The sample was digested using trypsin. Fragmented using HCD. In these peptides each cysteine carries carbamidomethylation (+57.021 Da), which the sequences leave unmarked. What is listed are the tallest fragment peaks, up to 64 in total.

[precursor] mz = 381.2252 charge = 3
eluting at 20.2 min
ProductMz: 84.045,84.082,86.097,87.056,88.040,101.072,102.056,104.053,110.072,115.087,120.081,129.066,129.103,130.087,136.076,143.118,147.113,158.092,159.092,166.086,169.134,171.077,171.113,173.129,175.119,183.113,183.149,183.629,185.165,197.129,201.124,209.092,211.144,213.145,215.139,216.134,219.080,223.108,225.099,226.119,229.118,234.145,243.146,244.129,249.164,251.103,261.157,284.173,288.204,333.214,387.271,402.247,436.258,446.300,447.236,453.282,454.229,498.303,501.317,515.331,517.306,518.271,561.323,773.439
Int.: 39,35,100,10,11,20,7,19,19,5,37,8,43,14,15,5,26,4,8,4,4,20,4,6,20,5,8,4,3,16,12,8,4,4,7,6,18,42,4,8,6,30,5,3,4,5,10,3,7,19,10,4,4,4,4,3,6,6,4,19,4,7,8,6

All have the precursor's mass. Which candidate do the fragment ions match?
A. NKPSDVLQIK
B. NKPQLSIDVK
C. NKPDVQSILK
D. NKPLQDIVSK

The peptide is NKPLQDIVSK (D). Totals of matched b and y ions: 2 for A, 3 for B, 2 for C and 7 for D.

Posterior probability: 0.99
Peak identities: {"Imm-Q-NH3": 84.045, "Imm-K-NH3": 84.082, "Imm-L/I": 86.097, "a1": 87.056, "Imm-D": 88.040, "Imm-Q": 101.072, "y1-H2O": 129.103, "y1-NH3": 130.087, "y1": 147.113, "y4-NH3++": 215.139, "y2-H2O": 216.134, "b2-NH3": 226.119, "y2": 234.145, "b2": 243.146, "y3": 333.214, "b4-NH3": 436.258, "y4": 446.300, "b4": 453.282, "internal-PLQD": 454.229, "y5": 561.323}